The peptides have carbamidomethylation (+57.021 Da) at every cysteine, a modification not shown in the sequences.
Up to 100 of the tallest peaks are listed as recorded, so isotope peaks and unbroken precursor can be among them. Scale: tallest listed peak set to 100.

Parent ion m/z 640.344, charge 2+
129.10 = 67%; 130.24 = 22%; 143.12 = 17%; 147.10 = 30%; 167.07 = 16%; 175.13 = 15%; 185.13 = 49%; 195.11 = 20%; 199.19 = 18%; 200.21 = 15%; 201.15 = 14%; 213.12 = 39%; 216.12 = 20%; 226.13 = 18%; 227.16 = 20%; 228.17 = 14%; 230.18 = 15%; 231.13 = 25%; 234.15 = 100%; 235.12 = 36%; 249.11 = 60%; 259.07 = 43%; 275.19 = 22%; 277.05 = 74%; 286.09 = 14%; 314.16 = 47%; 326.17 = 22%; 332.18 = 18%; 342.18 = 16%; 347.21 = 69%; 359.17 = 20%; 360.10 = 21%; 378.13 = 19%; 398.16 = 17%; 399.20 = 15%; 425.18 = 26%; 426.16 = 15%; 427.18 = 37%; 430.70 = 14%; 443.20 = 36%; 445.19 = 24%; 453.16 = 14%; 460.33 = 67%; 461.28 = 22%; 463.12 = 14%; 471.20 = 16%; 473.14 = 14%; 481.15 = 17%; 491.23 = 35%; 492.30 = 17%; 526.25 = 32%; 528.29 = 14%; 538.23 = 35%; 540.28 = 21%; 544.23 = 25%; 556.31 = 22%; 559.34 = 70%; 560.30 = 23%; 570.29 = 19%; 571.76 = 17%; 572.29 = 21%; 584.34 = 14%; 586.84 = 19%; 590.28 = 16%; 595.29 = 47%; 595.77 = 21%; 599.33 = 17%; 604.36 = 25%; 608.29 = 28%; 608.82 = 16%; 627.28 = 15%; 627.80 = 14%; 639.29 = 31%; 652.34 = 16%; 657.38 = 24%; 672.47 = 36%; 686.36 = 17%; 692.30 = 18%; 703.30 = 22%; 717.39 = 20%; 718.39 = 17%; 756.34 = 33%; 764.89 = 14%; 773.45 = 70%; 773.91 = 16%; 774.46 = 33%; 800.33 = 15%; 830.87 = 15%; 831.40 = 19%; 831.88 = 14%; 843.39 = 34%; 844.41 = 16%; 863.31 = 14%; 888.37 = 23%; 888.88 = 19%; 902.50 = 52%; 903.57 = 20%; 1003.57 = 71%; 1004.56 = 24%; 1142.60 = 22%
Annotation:
  147.10 y1
  234.15 y2
  347.21 y3
  460.33 y4
  559.34 y5
  672.47 y6
  773.45 y7
  902.50 y8
  1003.57 y9
  277.05 b2
  378.13 b3
  608.29 b5
  129.10 y1-H2O
  216.12 y2-H2O
  259.07 b2-H2O
  360.10 b3-H2O
  590.28 b5-H2O
  703.30 b6-H2O
  249.11 a2
  461.28 y4 isotope
  560.30 y5 isotope
  903.57 y8 isotope
  1004.56 y9 isotope
Hits:
1) M[+15.9949]ETETIVLLSK (almost certain, 99%)
PTMs: oxidation on M1
Molecular formula: C55H98N12O20S
Matched intensity: 38%
Cleavages seen: 9 of 10
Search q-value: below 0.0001
Organism: Trichodesmium erythraeum

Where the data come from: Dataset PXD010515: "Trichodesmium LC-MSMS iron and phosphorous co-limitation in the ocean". The sample derives from Trichodesmium erythraeum IMS101. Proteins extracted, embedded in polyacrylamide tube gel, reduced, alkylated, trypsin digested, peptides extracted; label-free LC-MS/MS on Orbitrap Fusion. Sample conditions: strain: IMS101. Protease for the digest: trypsin. Instrument of acquisition: Orbitrap Fusion. Fragment tolerance: 0.5 m/z.